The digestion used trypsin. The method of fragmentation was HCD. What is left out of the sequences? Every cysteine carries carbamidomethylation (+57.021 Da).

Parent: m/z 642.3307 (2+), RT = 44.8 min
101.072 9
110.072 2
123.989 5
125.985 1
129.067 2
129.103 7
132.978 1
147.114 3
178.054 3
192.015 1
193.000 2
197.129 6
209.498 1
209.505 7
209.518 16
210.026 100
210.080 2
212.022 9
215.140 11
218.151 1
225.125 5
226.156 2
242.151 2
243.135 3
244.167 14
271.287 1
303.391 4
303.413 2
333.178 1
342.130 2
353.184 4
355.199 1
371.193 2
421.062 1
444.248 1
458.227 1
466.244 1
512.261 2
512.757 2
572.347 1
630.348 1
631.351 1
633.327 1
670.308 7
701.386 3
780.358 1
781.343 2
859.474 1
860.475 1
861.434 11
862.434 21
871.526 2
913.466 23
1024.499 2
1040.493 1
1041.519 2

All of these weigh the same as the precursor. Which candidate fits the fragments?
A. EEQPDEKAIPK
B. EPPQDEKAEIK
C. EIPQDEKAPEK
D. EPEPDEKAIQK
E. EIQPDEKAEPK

E, EIQPDEKAEPK. Matched fragment ions of the b and y series: 3 for A, 1 for B, 6 for C, 1 for D and 10 for E.

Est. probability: 0.99
Fragment assignments: Q immonium 101.072, y(1)-H2O 129.103, y(1) 147.114, a(2) 215.140, b(2)-H2O 225.125, y(2)-H2O 226.156, b(2) 243.135, y(2) 244.167, int PDE 342.130, b(3)-H2O 353.184, y(3)-H2O 355.199, b(3) 371.193, y(4) 444.248, int EKAE 458.227, y(9)-H2O^2+ 512.261, y(9)-NH3^2+ 512.757, y(5) 572.347, prec-H2O^2+ 633.327, int PDEKAE 670.308, y(6) 701.386, y(8) 913.466, y(9)-NH3 1024.499, b(9) 1040.493, y(9) 1041.519